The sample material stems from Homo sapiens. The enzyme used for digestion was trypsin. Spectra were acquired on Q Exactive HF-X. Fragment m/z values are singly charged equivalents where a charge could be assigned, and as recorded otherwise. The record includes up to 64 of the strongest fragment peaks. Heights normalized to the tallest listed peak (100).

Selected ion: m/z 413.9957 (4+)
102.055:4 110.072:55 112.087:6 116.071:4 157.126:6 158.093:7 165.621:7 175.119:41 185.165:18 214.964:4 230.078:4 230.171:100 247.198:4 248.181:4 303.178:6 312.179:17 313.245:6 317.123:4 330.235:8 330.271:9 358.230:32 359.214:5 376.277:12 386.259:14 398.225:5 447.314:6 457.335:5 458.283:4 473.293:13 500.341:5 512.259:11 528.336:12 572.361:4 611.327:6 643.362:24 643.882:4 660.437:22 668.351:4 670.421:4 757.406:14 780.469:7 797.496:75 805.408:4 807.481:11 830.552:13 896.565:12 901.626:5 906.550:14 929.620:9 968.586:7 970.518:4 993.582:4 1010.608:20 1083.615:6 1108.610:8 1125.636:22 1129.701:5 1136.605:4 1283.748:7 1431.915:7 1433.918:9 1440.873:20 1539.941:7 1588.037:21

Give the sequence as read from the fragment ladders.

From precursor m/z 413.9957 and charge 4+, the neutral mass comes to 1651.954 Da.

The y series is read from the C-terminus and starts from water plus a proton (19.018):
y1 175.119: +156.101 = R
y2 303.178: +128.059 = Q
y3 660.437: +357.259 = K(+229.16)
y4 797.496: +137.059 = H
y5 896.565: +99.069 = V
y6 1010.608: +114.043 = N
y7 1125.636: +115.028 = D
Step from the last y ion to MH+: 527.32 = an unread stretch

The b series goes from the N-terminus, and its starting value is a proton (1.007):
b1 358.230: +357.223 = Q with the terminal +229.16
b3 528.336: +170.106 = a mass that would fit A + V, or G + L/I
b4 643.362: +115.026 = D
b5 757.406: +114.044 = N

Putting the steps together: (+229.16)-Q<gap 170.106>DNVHK(+229.16)QR. This is not a full sequence.

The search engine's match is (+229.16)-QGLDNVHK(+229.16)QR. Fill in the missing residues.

170.106 = GL (calculated 170.106)
Its calculated mass is 1651.952 Da, and the precursor gives 1651.954.

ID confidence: very strong
Ion assignments: 175.119 y1, 303.178 y2, 660.437 y3, 797.496 y4, 896.565 y5, 1010.608 y6, 1125.636 y7, 358.230 b1, 528.336 b3, 643.362 b4, 757.406 b5, 158.093 y1-NH3, 780.469 y4-NH3, 993.582 y6-NH3, 1108.610 y7-NH3, 398.225 b2-NH3, 330.235 a1, 500.341 a3, 230.078 DN internal, 110.072 immonium H, 112.087 immonium R-NH3, 230.171 cleaved tag